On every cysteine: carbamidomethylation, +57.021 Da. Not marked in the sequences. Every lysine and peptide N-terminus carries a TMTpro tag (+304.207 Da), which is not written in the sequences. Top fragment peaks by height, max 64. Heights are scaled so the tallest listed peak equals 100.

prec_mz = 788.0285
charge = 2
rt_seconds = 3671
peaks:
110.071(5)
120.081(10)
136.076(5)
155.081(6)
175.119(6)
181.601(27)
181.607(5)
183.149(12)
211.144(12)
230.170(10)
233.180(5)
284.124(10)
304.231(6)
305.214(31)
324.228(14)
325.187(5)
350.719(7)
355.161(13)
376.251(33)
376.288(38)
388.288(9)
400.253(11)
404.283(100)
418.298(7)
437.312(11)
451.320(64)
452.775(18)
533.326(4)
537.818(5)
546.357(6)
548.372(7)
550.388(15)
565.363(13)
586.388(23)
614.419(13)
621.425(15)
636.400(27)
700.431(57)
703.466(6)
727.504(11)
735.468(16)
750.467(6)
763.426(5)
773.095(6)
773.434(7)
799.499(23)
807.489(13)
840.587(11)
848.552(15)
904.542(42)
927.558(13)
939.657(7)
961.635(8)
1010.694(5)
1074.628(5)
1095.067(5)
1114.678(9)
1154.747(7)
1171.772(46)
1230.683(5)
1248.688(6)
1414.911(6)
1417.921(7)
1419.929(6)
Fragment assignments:
451.32: y1 +K
565.36: y2 +N
735.47: y4 +LG
848.55: y5 +I
961.64: y6 +L
1171.77: y8 +PI
586.39: y8 2+
404.28: b1 +V
614.42: b3 +PI
727.50: b4 +L
840.59: b5 +I
1010.69: b7 +LG
1154.75: y8-NH3
376.29: a1
324.23: internal PIL
437.31: internal PILI
305.21: tag ion
Putative peptide: VPILILGNK
Certainty: firm
Modifications: only the fixed ones
Molecular formula: C62[13C]14H133N13[15N]4O17
Monoisotopic mass: 1574.0416 Da
Error: +0.5 ppm
Explained intensity: 44%
Order not fixed by the main ion series: P2-I3, L6-G7

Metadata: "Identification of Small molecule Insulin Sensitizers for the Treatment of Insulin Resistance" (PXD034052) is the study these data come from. The sample was sourced from Mus musculus. Sample conditions: multiplex: pooled TMTpro-16plex channels of mixed experimental conditions. The peptides result from digestion with trypsin. Tandem mass spectra were obtained on Orbitrap Eclipse by means of HCD fragmentation.